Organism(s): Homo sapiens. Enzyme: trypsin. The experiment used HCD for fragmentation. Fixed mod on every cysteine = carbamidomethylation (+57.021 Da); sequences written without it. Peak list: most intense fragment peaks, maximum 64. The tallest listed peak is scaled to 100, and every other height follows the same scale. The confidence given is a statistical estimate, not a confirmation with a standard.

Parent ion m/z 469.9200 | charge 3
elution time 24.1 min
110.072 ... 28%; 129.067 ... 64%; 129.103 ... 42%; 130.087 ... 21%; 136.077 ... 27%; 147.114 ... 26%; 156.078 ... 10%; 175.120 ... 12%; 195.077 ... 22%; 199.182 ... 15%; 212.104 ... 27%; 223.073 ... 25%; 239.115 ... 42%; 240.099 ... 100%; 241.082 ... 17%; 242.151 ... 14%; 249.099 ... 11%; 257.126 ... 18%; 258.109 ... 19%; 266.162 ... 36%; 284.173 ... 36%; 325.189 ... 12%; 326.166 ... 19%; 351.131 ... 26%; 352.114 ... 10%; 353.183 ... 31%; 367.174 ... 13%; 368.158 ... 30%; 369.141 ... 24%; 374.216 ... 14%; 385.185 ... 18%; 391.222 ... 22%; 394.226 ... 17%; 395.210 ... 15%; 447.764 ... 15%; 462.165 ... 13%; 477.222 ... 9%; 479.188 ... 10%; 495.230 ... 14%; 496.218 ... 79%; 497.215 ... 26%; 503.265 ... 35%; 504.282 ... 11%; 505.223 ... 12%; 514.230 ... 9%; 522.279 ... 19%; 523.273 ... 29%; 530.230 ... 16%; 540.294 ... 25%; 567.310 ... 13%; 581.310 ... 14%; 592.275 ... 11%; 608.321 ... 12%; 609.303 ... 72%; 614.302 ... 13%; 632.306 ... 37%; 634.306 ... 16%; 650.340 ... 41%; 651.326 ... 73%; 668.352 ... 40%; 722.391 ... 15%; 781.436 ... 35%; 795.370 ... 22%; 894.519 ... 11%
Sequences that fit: {"QQQQ(deam)LLQQQHK": "35%", "QQQQ(deam)LIQQQHK": "35%", "QQQQLLQQQHK picked at isotope +1": "25%"}
Neutral mass: 1406.738 Da
Peak annotations (best match):
110.072 ... 28% [imm H]; 129.067 ... 64% [?]; 129.103 ... 42% [y1-H2O]; 130.087 ... 21% [y1-NH3]; 136.077 ... 27% [?]; 147.114 ... 26% [y1]; 156.078 ... 10% [?]; 175.120 ... 12% [?]; 195.077 ... 22% [?]; 199.182 ... 15% [?]; 212.104 ... 27% [?]; 223.073 ... 25% [?]; 239.115 ... 42% [b2-H2O]; 240.099 ... 100% [b2-NH3]; 241.082 ... 17% [?]; 242.151 ... 14% [internal LQ]; 249.099 ... 11% [?]; 257.126 ... 18% [b2]; 258.109 ... 19% [internal QQ(deam)]; 266.162 ... 36% [y2-H2O]; 284.173 ... 36% [y2]; 325.189 ... 12% [?]; 326.166 ... 19% [y5-NH3^2+]; 351.131 ... 26% [?]; 352.114 ... 10% [?]; 353.183 ... 31% [?]; 367.174 ... 13% [b3-H2O]; 368.158 ... 30% [b3-NH3]; 369.141 ... 24% [?]; 374.216 ... 14% [?]; 385.185 ... 18% [b3]; 391.222 ... 22% [y6^2+]; 394.226 ... 17% [?]; 395.210 ... 15% [y3-NH3]; 447.764 ... 15% [y7^2+]; 462.165 ... 13% [?]; 477.222 ... 9% [?]; 479.188 ... 10% [?]; 495.230 ... 14% [?]; 496.218 ... 79% [b4-H2O]; 497.215 ... 26% [?]; 503.265 ... 35% [?]; 504.282 ... 11% [?]; 505.223 ... 12% [?]; 514.230 ... 9% [b4]; 522.279 ... 19% [y4-H2O]; 523.273 ... 29% [?]; 530.230 ... 16% [?]; 540.294 ... 25% [y4]; 567.310 ... 13% [?]; 581.310 ... 14% [?]; 592.275 ... 11% [?]; 608.321 ... 12% [?]; 609.303 ... 72% [b5-H2O]; 614.302 ... 13% [?]; 632.306 ... 37% [?]; 634.306 ... 16% [?]; 650.340 ... 41% [?]; 651.326 ... 73% [y5-NH3]; 668.352 ... 40% [y5]; 722.391 ... 15% [b6-H2O]; 781.436 ... 35% [y6]; 795.370 ... 22% [?]; 894.519 ... 11% [y7]